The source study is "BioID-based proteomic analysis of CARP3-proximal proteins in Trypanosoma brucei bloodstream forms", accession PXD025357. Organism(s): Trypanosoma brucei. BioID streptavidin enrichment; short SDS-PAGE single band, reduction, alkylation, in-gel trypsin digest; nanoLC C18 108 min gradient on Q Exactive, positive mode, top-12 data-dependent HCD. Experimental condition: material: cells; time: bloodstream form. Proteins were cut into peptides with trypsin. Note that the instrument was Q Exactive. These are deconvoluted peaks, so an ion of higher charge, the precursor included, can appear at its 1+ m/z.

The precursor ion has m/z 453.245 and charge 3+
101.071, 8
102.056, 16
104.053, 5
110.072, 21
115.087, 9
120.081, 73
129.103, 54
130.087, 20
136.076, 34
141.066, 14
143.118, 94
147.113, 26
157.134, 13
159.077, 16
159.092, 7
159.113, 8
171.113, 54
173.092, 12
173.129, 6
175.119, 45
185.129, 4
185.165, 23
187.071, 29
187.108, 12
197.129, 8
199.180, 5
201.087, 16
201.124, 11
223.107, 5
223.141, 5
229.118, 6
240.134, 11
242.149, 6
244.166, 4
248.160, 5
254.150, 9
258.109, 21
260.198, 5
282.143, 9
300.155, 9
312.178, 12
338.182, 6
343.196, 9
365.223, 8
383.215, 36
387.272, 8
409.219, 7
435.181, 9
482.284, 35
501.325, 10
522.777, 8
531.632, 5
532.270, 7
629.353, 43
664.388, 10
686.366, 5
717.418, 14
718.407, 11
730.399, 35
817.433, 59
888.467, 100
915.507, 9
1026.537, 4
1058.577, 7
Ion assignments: 175.119 is y1 | 312.178 is y2 | 383.215 is y3 | 482.284 is y4 | 629.353 is y5 | 730.399 is y6 | 817.433 is y7 | 409.219 is y7^2 | 888.467 is y8 | 1058.577 is y10 | 171.113 is b2 | 300.155 is b3 | 282.143 is b3-H2O | 143.118 is a2 | 141.066 is int(AS-H2O) | 157.134 is int(IA-CO) | 159.077 is int(AS) | 173.092 is int(AE-CO) | 185.129 is int(IA) | 187.071 is int(EG) | 201.087 is int(AE) | 242.149 is int(GIA) | 258.109 is int(AEG) | 102.056 is immonium E | 110.072 is immonium H | 120.081 is immonium F
Proposed peptide: VAEGIASTFVAHR (99%)
Chemical formula: C60H96N18O18
Calculated monoisotopic mass: 1356.7150 Da
Protein: Vacuolar protein sorting-associated protein 45, putative (Tb10.6k15.3990, Q38AS9)
Protein's organism: Trypanosoma brucei
Observed mass: 1356.713 Da
Order not shown by the fragments: V1-A2, G4-I5